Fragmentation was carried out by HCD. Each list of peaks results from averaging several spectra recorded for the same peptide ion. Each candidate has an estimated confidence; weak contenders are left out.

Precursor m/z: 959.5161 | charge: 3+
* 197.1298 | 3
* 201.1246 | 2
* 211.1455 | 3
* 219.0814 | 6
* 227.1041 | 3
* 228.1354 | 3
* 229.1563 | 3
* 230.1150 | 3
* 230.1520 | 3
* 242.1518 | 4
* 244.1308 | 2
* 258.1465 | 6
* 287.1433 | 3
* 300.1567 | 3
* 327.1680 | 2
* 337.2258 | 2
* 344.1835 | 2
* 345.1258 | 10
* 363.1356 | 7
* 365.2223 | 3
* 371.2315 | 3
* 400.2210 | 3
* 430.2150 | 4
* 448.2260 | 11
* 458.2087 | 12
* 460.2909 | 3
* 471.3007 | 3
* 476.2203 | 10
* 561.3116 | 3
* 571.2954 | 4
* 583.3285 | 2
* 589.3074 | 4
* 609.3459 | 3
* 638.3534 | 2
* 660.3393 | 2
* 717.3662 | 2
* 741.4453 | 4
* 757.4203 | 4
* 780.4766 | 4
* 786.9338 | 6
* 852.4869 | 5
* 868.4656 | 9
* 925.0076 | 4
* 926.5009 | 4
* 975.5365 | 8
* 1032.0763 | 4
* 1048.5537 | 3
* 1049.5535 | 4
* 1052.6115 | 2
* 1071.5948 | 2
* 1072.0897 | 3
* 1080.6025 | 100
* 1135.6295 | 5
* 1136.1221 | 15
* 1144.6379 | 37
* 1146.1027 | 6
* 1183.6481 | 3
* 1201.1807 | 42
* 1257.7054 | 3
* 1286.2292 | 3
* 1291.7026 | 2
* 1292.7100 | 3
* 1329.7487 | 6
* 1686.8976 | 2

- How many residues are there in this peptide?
  26 residues.

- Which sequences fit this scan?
  SMSGIIQPLTIYGPQGIREFVETALR
Confidence: secure, 99%
Runners-up: none

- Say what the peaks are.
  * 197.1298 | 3 unassigned
* 201.1246 | 2 unassigned
* 211.1455 | 3 internal PL
* 219.0814 | 6 b2+
* 227.1041 | 3 unassigned
* 228.1354 | 3 unassigned
* 229.1563 | 3 unassigned
* 230.1150 | 3 unassigned
* 230.1520 | 3 unassigned
* 242.1518 | 4 internal IQ
* 244.1308 | 2 unassigned
* 258.1465 | 6 internal SGI
* 287.1433 | 3 unassigned
* 300.1567 | 3 unassigned
* 327.1680 | 2 unassigned
* 337.2258 | 2 unassigned
* 344.1835 | 2 unassigned
* 345.1258 | 10 b4-H2O+
* 363.1356 | 7 b4+
* 365.2223 | 3 unassigned
* 371.2315 | 3 internal SGII
* 400.2210 | 3 unassigned
* 430.2150 | 4 unassigned
* 448.2260 | 11 a5+
* 458.2087 | 12 b5-H2O+
* 460.2909 | 3 y4+
* 471.3007 | 3 unassigned
* 476.2203 | 10 b5+
* 561.3116 | 3 a6+
* 571.2954 | 4 b6-H2O+
* 583.3285 | 2 unassigned
* 589.3074 | 4 b6+
* 609.3459 | 3 unassigned
* 638.3534 | 2 unassigned
* 660.3393 | 2 unassigned
* 717.3662 | 2 b7+
* 741.4453 | 4 unassigned
* 757.4203 | 4 unassigned
* 780.4766 | 4 unassigned
* 786.9338 | 6 y14++
* 852.4869 | 5 unassigned
* 868.4656 | 9 y15++
* 925.0076 | 4 y16++
* 926.5009 | 4 unassigned
* 975.5365 | 8 y17++
* 1032.0763 | 4 y18++
* 1048.5537 | 3 unassigned
* 1049.5535 | 4 unassigned
* 1052.6115 | 2 unassigned
* 1071.5948 | 2 y19-H2O++
* 1072.0897 | 3 y19-NH3++
* 1080.6025 | 100 y19++
* 1135.6295 | 5 unassigned
* 1136.1221 | 15 unassigned
* 1144.6379 | 37 unassigned
* 1146.1027 | 6 unassigned
* 1183.6481 | 3 unassigned
* 1201.1807 | 42 y21++
* 1257.7054 | 3 unassigned
* 1286.2292 | 3 y23++
* 1291.7026 | 2 unassigned
* 1292.7100 | 3 unassigned
* 1329.7487 | 6 y24++
* 1686.8976 | 2 unassigned